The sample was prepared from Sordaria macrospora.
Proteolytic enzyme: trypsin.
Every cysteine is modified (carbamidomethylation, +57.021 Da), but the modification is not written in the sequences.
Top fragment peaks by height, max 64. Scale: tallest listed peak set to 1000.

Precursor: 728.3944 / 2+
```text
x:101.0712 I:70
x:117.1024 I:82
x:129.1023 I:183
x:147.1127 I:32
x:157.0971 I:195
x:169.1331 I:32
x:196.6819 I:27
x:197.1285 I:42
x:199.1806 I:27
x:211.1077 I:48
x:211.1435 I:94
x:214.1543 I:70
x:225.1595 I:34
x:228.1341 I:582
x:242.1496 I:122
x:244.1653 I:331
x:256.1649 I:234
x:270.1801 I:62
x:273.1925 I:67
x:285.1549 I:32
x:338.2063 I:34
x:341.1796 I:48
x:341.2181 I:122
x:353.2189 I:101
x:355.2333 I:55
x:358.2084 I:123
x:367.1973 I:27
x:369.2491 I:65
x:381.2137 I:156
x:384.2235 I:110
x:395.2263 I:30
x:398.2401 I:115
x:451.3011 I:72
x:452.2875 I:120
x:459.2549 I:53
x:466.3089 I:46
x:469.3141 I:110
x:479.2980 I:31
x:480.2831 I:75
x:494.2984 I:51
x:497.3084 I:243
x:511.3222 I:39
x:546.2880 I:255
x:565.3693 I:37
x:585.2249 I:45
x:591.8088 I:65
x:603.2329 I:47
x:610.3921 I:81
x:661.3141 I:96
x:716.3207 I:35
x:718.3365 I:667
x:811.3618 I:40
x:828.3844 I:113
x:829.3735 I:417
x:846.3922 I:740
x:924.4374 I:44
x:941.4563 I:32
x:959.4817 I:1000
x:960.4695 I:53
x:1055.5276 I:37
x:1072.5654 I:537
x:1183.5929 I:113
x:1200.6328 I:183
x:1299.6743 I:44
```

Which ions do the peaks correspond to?
959.4817  y9
846.3922  y8
718.3365  y7
228.1341  VQ internal
1072.5654  y10
829.3735  y8-NH3
244.1653  y2
546.2880  y5
497.3084  b5
256.1649  b3
157.0971  b2
129.1023  a2
358.2084  y3
341.2181  VQL internal
242.1496  QL internal
1183.5929  y11-NH3
828.3844  y8-H2O
384.2235  b4
469.3141  a5
661.3141  y6
610.3921  b6
480.2831  b5-NH3
101.0712  imm Q
214.1543  QL-CO internal
591.8088  y11-H2O 2+
355.2333  QLI internal
459.2549  y4
341.1796  y3-NH3
1055.5276  y10-NH3
147.1127  y1
479.2980  b5-H2O
367.1973  b4-NH3

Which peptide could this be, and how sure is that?
GVVQLIQGDSTNPK
Assignment confidence: very strong, 99%

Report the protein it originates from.
NmrA-like domain-containing protein (SMACR_05656, A0A8S8ZG92), residues 57 to 70.

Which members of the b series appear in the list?
b2, b3, b4, b5 and b6.